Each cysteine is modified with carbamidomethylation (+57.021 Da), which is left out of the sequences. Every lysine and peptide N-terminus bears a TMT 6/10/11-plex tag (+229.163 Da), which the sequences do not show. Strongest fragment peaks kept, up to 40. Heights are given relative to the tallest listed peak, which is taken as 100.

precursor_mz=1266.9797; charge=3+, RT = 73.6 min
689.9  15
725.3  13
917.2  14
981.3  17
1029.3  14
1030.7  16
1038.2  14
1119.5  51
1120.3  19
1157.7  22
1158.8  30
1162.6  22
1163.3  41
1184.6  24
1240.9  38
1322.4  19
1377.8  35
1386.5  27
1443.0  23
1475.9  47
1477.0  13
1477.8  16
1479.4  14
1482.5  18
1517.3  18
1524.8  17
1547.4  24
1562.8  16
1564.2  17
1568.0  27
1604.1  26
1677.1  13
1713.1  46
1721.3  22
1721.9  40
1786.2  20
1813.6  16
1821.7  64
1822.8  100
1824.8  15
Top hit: EFCSYLQYLEYLSQNRPPPNAYELFAK
Estimated confidence: 0.90
Chemical formula: C171[13C]8H262N38[15N]2O49S; Mass error: +0.1 ppm; Backbone bonds with an ion: 9 of 26; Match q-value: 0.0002; From protein: Protein arginine N-methyltransferase 5 (PRMT5, O14744); Precursor neutral mass: 3797.917 Da; Order taken from the database: F2-Q7, Y8-E10, Y11-L12, S13-R16, N20-Y22, E23-F25, A26-K27
What each peak is:
1119.5  y17^2
1475.9  y11
1184.6  y8
1162.6  b16^2
1157.7  b7
1721.3  y26^2
1482.5  b22^2
981.3  y15^2
1562.8  b10
689.9  y10^2
1477.0  y11+i
725.3  a4
1677.1  b25^2

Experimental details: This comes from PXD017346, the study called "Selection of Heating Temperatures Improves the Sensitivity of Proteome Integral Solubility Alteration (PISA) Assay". The origin of the sample is Homo sapiens. Experimental condition: material: cell line lysate. Protein cleavage by trypsin. Instrument and fragmentation method: Orbitrap Fusion, CID. Fragment m/z values are accurate only to about 0.5.